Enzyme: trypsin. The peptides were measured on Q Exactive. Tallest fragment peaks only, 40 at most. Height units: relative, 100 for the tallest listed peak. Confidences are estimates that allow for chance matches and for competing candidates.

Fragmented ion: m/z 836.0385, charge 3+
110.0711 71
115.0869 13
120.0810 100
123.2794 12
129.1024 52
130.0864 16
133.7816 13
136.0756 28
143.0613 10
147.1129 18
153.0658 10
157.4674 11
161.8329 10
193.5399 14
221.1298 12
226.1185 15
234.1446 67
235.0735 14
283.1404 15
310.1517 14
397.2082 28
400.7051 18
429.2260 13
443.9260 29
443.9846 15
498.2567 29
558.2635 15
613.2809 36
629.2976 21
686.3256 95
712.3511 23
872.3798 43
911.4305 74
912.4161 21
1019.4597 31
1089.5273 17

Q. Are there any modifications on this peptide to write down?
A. Yes. Present: oxidation on M14 and carbamidomethylation on C16.

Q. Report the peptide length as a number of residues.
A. The peptide has 22 residues.

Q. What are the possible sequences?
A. {"FTAHTAGPQLDNSM(+15.99)FC(+57.02)VDTYSK": "99%"}

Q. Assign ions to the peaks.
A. 110.0711 (Imm-H), 120.0810 (Imm-F), 129.1024 (y1-H2O), 130.0864 (y1-NH3), 136.0756 (Imm-Y), 147.1129 (y1), 221.1298 (a2), 226.1185 (internal-PQ), 234.1446 (y2), 235.0735 (internal-SM(+15.99)), 283.1404 (internal-GPQ), 310.1517 (internal-TAH), 397.2082 (y3), 498.2567 (y4), 558.2635 (b5), 613.2809 (y5), 629.2976 (b6), 686.3256 (b7), 712.3511 (y6), 872.3798 (y7), 911.4305 (b9), 1019.4597 (y8)

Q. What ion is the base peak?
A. The peak at m/z 120.0810 is Imm-F: the immonium ion of phenylalanine.

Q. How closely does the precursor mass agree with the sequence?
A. With a calculated m/z of 836.0386, the error comes to -0.2 ppm.

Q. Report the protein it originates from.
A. Bacterial repeat domain-containing protein (FUT82_15420, A0AAE6IWE7, Treponema phagedenis), residues 300 to 321 (other genes whose proteins hold it: 1).

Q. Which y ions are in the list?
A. y1, y2, y3, y4, y5, y6, y7 and y8.